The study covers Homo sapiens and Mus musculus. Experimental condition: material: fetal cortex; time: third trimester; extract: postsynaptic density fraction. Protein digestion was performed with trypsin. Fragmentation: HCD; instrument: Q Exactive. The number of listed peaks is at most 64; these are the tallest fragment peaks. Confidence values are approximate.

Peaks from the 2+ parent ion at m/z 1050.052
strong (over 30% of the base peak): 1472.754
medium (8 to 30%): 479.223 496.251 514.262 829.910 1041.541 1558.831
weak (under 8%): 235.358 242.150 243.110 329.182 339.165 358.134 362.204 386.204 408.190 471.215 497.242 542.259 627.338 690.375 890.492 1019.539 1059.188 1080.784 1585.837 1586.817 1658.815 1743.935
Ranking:
1. QLNSALPQDIESLTGGLAGSK - 90%
Mods: none
Molecular formula: C89H151N25O33
Intensity explained: 65%
Observed mass: 2098.089 Da
Order not fixed by the main ion series: Q1-L2, S4-A5, P7-I10, S12-L13, T14-L17, A18-K21
Assigned peaks: {"242.150": "b2", "329.182": "LTGG internal", "339.165": "b3-NH3", "362.204": "y4", "386.204": "LNSA internal", "496.251": "b5-H2O", "497.242": "b5-NH3", "514.262": "b5", "627.338": "b6", "690.375": "y8", "890.492": "y10", "1019.539": "y11", "1041.541": "precursor-NH3^2", "1472.754": "y15", "1585.837": "y16", "1743.935": "y18"}